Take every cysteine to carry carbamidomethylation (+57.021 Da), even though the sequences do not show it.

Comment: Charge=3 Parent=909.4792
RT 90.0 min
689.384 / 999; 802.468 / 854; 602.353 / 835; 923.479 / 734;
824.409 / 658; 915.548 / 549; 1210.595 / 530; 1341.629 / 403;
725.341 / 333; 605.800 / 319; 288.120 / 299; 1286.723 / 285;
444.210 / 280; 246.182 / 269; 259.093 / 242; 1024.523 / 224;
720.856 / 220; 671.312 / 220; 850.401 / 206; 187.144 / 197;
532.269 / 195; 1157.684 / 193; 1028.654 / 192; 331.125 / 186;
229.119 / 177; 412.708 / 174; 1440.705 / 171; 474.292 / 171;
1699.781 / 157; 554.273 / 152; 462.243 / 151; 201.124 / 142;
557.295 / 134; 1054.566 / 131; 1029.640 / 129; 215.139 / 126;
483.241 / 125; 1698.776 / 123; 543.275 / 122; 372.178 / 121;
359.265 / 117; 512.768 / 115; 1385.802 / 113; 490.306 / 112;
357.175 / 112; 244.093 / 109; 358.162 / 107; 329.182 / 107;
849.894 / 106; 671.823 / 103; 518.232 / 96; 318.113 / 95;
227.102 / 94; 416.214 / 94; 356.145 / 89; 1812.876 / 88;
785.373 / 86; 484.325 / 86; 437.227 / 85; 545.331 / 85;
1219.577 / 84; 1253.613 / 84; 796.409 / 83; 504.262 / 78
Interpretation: HTIMAGNVVTGEMVEELILSGADIVK
Reliability: 99%
Modifications: none
Molecular formula: C118H200N30O39S2
Calculated mass: 2725.4030 Da
Precursor error: +4.7 ppm
Bonds covered: 19 of 25
Stretches of unproven order: H1-M4, G6-N7, G11-E12, V25-K26
Peak labels:
689.384 / 999 y7; 802.468 / 854 y8; 602.353 / 835 y6; 923.479 / 734 b9;
824.409 / 658 b8; 915.548 / 549 y9; 1210.595 / 530 b12; 1341.629 / 403 b13;
725.341 / 333 b7; 605.800 / 319 b12++; 288.120 / 299 int(TGE); 1286.723 / 285 y12;
444.210 / 280 unknown; 246.182 / 269 y2; 259.093 / 242 int(EE); 1024.523 / 224 b10;
720.856 / 220 b14++; 671.312 / 220 b13++; 850.401 / 206 b16++ M+1; 187.144 / 197 int(TI-CO);
532.269 / 195 b11-H2O++; 1157.684 / 193 y11; 1028.654 / 192 unknown; 331.125 / 186 int(SGAD);
229.119 / 177 int(VE); 412.708 / 174 b8++; 1440.705 / 171 b14; 474.292 / 171 y4;
1699.781 / 157 b16 M+1; 554.273 / 152 b5; 462.243 / 151 b9++; 201.124 / 142 int(VT);
557.295 / 134 unknown; 1054.566 / 131 unknown; 1029.640 / 129 unknown; 215.139 / 126 int(TI);
483.241 / 125 b4; 1698.776 / 123 b16; 543.275 / 122 unknown; 372.178 / 121 int(EEL);
359.265 / 117 y3; 512.768 / 115 b10++; 1385.802 / 113 y13; 490.306 / 112 unknown;
357.175 / 112 int(GADI); 244.093 / 109 int(GAD); 358.162 / 107 int(VEE); 329.182 / 107 int(LSGA);
849.894 / 106 b16++; 671.823 / 103 unknown; 518.232 / 96 unknown; 318.113 / 95 int(GEM);
227.102 / 94 unknown; 416.214 / 94 unknown; 356.145 / 89 unknown; 1812.876 / 88 unknown;
785.373 / 86 b15++; 484.325 / 86 unknown; 437.227 / 85 unknown; 545.331 / 85 y5;
1219.577 / 84 unknown; 1253.613 / 84 unknown; 796.409 / 83 a8; 504.262 / 78 unknown

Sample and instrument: Proteolysis was carried out with trypsin. Fragmentation method: HCD.